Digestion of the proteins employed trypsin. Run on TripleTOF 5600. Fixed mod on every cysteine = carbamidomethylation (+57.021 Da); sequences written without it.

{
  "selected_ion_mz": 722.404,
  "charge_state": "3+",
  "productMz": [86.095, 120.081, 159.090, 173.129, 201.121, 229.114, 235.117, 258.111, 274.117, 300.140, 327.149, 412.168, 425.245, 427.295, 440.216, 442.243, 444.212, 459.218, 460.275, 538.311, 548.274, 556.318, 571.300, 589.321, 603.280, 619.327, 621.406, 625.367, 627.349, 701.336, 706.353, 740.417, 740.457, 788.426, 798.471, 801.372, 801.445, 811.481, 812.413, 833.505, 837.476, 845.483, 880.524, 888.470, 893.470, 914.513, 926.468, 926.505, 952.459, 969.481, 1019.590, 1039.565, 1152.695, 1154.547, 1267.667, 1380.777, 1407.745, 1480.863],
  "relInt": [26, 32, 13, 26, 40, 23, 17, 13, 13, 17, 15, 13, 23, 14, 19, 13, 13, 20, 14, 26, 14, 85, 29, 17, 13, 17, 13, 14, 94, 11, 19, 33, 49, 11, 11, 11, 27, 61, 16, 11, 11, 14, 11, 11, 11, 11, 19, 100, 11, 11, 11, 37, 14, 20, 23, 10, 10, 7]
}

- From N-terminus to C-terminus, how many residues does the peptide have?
  The peptide has 21 residues.

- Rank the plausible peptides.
    SISTSLPVLDLIDAIAPNAVR [99%]

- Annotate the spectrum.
  556.318 y5 | 627.349 y6 | 811.481 y8 | 926.505 y9 | 1152.695 y11 | 1380.777 y13 | 740.417 y14^2 | 845.483 y16^2 | 201.121 b2 | 589.321 b6 | 442.243 y4-17 | 571.300 b6-18 | 880.524 b9-18 | 173.129 a2 | 86.095 immonium L/I

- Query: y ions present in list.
  y5, y6, y8, y9, y11, y13, y14 and y16.

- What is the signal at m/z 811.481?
  Assignment for m/z 811.481: y8, i.e. the last 8 residues (AIAPNAVR), charge 1+.